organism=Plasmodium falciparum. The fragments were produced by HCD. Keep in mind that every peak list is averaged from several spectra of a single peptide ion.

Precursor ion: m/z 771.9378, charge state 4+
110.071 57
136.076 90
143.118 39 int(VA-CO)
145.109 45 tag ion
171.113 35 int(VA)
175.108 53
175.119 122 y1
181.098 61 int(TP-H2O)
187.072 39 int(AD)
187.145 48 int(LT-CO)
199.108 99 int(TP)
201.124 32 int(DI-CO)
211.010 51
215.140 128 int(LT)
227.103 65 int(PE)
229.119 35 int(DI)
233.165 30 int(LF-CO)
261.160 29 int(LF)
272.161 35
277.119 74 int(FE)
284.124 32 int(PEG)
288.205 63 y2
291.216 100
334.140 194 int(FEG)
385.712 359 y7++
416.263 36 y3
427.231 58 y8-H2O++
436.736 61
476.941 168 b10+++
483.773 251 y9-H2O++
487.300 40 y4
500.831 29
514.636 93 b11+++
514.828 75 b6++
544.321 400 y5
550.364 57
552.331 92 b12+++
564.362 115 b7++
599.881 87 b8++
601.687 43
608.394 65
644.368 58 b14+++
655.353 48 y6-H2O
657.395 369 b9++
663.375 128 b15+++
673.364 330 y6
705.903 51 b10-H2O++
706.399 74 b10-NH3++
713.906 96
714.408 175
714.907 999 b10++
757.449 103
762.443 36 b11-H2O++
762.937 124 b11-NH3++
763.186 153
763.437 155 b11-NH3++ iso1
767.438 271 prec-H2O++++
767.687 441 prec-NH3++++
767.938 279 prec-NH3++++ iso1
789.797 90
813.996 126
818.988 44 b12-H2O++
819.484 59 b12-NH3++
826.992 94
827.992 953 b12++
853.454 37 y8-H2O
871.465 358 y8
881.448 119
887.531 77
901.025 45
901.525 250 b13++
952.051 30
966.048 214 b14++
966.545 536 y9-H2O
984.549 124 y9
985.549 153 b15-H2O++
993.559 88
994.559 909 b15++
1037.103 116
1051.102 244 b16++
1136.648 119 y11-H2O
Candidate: (+144.10)-LRDINK(+144.10)VADDLLFEGLLTPEGAQIR - almost certain
PTMs: an iTRAQ 4-plex tag on the N-terminus and an iTRAQ 4-plex tag on K6 | Chemical formula: C132[13C]6H230N36[15N]2O41 | Calculated mass: 3083.7223 Da | Explained intensity: 84% | Backbone bonds with an ion: 19 of 24